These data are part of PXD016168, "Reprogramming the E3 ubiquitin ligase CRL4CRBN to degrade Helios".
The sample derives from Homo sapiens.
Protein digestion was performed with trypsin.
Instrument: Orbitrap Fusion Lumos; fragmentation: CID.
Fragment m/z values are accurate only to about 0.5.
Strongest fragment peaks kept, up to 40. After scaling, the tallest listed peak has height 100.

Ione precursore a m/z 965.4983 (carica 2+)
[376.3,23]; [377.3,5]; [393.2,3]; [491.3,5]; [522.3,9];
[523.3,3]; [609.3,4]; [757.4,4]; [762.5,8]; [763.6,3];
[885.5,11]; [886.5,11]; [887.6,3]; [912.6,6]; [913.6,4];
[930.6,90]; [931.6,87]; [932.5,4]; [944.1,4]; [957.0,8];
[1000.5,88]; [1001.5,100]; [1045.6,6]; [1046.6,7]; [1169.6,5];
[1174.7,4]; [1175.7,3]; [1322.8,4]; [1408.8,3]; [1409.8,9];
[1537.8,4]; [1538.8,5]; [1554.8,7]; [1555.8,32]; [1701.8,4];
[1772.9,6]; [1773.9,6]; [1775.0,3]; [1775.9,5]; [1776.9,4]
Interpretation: (+229.16)-YESFEDPAGTIDK(+229.16), 99%
Modified residues: a TMT 6/10/11-plex tag on the N-terminus and a TMT 6/10/11-plex tag on K13 | Formula: C81[13C]8H134N16[15N]2O29 | Bonds covered: 9 of 12 | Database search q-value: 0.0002 | Protein match: Neurobeachin-like protein 2 (NBEAL2, Q6ZNJ1) | Neutral mass: 1928.982 Da | Residues the ladder does not order: P7-A8, G9-I11
Peak identities: 376.3 -> y1 | 491.3 -> y2 | 762.5 -> y5 | 930.6 -> y7 | 1045.6 -> y8 | 1174.7 -> y9 | 1408.8 -> y11 | 1537.8 -> y12 | 393.2 -> b1 | 522.3 -> b2 | 609.3 -> b3 | 885.5 -> b5 | 1000.5 -> b6 | 1554.8 -> b12 | 912.6 -> y7-H2O | 377.3 -> y1 iso1 | 763.6 -> y5 iso1 | 1175.7 -> y9 iso1